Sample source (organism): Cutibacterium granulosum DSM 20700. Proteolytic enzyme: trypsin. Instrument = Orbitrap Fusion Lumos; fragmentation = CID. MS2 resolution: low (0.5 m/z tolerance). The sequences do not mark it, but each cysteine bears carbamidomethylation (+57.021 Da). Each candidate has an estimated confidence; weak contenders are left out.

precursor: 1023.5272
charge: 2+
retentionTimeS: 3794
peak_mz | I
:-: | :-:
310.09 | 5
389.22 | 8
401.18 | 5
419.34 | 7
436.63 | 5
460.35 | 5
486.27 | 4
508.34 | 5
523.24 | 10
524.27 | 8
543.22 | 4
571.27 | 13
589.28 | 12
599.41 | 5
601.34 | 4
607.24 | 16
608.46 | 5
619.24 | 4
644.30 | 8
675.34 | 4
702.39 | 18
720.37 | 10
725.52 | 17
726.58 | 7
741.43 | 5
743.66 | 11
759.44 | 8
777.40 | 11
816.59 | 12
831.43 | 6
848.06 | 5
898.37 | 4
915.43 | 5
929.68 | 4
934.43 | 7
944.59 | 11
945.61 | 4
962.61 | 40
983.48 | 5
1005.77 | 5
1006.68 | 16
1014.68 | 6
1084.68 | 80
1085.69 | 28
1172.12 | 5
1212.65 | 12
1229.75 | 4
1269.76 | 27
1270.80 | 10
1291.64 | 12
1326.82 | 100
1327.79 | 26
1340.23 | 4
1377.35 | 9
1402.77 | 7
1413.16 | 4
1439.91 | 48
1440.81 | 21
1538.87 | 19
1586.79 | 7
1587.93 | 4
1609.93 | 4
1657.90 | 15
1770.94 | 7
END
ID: TSM(ox)TAVIGGQPDEVLAAIEK - 0.99
Elemental formula: C87H148N22O32S | Monoisotopic mass: 2045.0351 Da | Intensity explained: 78% | Bond coverage: 13 of 19 | Order taken from the database: T1-S2, M3-T4, P11-E13, L15-A16, E19-K20
Fragment matches: y3 at 389.22; b4-H2O at 419.34; y4 at 460.35; b5 at 508.34; y10++ at 543.22; b6-H2O at 589.28; b6 at 607.24; y6 at 644.30; b7-H2O at 702.39; b7 at 720.37; y7-H2O at 725.52; y7 at 743.66; b8-H2O at 759.44; b8 at 777.40; b9-H2O at 816.59; y18++ at 929.68; b10-H2O at 944.59; b10 at 962.61; precursor-H2O++ at 1014.68; y10 at 1084.68; y10 13C at 1085.69; y11 at 1212.65; y12 at 1269.76; y12 13C at 1270.80; y13 at 1326.82; y13 13C at 1327.79; b14 at 1402.77; y14 at 1439.91; y14 13C at 1440.81; y15 at 1538.87; b16 at 1586.79; b16 13C at 1587.93; y16 at 1609.93; b17 at 1657.90; b18 at 1770.94